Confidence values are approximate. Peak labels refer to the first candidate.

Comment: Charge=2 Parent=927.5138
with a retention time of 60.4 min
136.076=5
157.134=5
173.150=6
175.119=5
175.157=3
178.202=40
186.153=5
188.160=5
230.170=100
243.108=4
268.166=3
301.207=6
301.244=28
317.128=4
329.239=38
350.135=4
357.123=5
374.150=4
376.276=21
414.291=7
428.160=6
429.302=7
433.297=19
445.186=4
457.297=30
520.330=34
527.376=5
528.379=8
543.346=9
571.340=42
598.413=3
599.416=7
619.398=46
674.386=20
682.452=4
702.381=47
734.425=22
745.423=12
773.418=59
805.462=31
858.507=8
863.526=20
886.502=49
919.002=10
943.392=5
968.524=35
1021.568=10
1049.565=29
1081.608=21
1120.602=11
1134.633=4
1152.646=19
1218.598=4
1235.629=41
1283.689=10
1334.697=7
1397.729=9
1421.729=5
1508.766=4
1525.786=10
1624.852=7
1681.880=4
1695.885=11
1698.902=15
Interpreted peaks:
mz,ion
376.276,y1 +K[+229.1629]
433.297,y2 +G
520.330,y3 +S
619.398,y4 +V
734.425,y5 +D
805.462,y6 +A
968.524,y7 +Y
1081.608,y8 +L
1152.646,y9 +A
1283.689,y10 +M
1397.729,y11 +N
1525.786,y12 +Q
329.239,b1 +[+229.1629]-V
457.297,b2 +Q
571.340,b3 +N
702.381,b4 +M
773.418,b5 +A
886.502,b6 +L
1049.565,b7 +Y
1120.602,b8 +A
1235.629,b9 +D
1334.697,b10 +V
1421.729,b11 +S
1134.633,y9-H2O
1508.766,y12-NH3
1218.598,b9-NH3
301.244,a1
429.302,a2
543.346,a3
674.386,a4
745.423,a5
858.507,a6
1021.568,a7
919.002,parent-NH3^2
243.108,internal QN
317.128,internal NMA
350.135,internal YAD
374.150,internal QNM
445.186,internal QNMA
136.076,immonium Y
230.170,whole tag
Possible peptides:
1. [+229.1629]-VQNMALYADVSGK[+229.1629]	0.99
Formula: C76[13C]8H138N18[15N]2O24S
Calculated monoisotopic mass: 1853.0123 Da
Mass error: +0.4 ppm
Bond coverage: 12 of 12
Organism: Mus musculus
Precursor neutral mass: 1853.013 Da
Residues whose order the peaks leave open: none

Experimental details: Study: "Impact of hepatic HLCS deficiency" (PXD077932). Organism: Mus musculus. Sample details: run type: fraction series; material: liver; genotype: Hlcs floxed; time: 24 h fasted; tmt mix: eGFP-injected control and iCre-injected Hlcs liver knockout; fraction: 8. The sample was digested using trypsin. MS2 spectra: HCD, acquired on Orbitrap Fusion Lumos.